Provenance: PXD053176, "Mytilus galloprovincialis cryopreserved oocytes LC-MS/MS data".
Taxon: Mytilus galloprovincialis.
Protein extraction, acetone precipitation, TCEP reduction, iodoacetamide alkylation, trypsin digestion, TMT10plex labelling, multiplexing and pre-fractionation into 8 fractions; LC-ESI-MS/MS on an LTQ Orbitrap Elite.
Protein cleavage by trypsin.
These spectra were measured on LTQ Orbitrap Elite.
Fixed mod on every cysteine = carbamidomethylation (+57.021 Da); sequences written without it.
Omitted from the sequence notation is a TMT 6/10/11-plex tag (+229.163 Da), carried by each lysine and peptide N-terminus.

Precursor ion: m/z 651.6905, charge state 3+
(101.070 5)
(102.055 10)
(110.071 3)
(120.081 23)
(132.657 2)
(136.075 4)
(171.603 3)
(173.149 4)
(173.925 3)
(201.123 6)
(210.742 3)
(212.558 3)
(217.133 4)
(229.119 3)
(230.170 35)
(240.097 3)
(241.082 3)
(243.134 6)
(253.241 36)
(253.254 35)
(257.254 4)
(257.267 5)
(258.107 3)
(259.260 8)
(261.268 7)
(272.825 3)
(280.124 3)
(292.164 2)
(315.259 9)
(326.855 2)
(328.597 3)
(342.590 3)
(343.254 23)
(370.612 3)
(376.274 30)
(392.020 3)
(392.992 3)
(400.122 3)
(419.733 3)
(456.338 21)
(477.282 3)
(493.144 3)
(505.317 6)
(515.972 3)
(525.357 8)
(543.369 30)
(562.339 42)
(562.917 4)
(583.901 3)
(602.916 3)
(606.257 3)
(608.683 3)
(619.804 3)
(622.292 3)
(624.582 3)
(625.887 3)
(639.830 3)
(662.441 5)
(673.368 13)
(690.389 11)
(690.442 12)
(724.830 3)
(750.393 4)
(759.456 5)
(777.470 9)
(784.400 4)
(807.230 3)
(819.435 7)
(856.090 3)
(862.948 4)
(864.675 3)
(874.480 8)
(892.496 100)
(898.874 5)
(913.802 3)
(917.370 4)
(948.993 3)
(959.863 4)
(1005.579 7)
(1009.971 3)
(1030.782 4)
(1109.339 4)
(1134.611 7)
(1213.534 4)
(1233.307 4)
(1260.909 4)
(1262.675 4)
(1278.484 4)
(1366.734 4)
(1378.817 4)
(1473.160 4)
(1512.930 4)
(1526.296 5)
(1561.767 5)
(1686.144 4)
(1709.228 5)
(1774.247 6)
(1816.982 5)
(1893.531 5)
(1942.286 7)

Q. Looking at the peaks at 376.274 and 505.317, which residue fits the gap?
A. They sit 129.043 apart, and that matches glutamate (E) (residue mass 129.043).

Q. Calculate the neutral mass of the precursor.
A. It is 1952.050 Da, since (m/z − 1.00728) × 3 gives that value.

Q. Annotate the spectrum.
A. [(101.07, "Imm-Q"), (102.06, "Imm-E"), (120.08, "Imm-F"), (201.12, "int. LS"), (229.12, "int. DL"), (230.17, "intact tag"), (240.10, "int. EQ-H2O"), (243.13, "int. LE"), (258.11, "int. EQ"), (315.26, "a1"), (343.25, "b1"), (376.27, "y1"), (456.34, "b2"), (505.32, "y2"), (525.36, "b3-H2O"), (543.37, "b3"), (562.34, "y3"), (662.44, "a4"), (673.37, "y4-NH3"), (690.44, "b4"), (759.46, "b5-H2O"), (777.47, "b5"), (819.44, "y5"), (874.48, "b6-H2O"), (892.50, "b6"), (1005.58, "b7"), (1134.61, "b8")]

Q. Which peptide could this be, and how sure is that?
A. {"LLSFSDLEEQGEK": "high, 99%"}

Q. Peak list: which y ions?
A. y1, y2, y3 and y5.

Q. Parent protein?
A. Long-chain-fatty-acid--CoA ligase (MGAL_10B018154, A0A8B6BMF4), residues 228 to 240.